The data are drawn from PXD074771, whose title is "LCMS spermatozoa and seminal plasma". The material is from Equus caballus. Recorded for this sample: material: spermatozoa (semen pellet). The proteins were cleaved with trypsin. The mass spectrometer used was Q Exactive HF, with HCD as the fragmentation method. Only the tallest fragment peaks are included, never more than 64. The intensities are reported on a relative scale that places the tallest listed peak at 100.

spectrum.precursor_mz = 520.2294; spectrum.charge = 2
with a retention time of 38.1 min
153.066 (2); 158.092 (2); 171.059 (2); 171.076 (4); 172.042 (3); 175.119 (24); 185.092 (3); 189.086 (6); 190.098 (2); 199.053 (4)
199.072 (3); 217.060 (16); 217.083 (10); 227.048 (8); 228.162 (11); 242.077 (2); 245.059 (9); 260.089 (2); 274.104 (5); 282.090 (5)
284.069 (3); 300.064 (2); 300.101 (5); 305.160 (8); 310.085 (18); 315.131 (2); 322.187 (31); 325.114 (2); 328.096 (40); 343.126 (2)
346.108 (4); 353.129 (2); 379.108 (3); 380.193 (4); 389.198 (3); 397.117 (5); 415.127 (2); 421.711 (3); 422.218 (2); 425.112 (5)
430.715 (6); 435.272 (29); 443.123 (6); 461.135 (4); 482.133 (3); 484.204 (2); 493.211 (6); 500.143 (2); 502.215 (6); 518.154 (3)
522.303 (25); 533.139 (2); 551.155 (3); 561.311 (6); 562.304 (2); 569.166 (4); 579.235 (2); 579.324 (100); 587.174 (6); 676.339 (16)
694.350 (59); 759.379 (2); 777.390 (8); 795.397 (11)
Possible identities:
- C(pyrocam)TTDGSLFR [moderate]
Precursor neutral mass: 1038.444 Da
Annotated peaks: y1 (175.119), y2 (322.187), y3 (435.272), y4 (522.303), y5 (579.324), y6 (694.350), y7 (795.397), b2 (245.059), b3 (346.108), b4 (461.135), b5 (518.154), y1-NH3 (158.092), y2-NH3 (305.160), y5-H2O (561.311), y5-NH3 (562.304), y6-H2O (676.339), y7-H2O (777.390), y7-H2O++ (389.198), b2-H2O (227.048), b3-H2O (328.096), b4-H2O (443.123), b5-H2O (500.143), b6-H2O (587.174), internal TD-CO (189.086), internal TD-H2O (199.072), internal TD (217.083), internal DGS-H2O (242.077), internal DGS (260.089), internal TDG (274.104)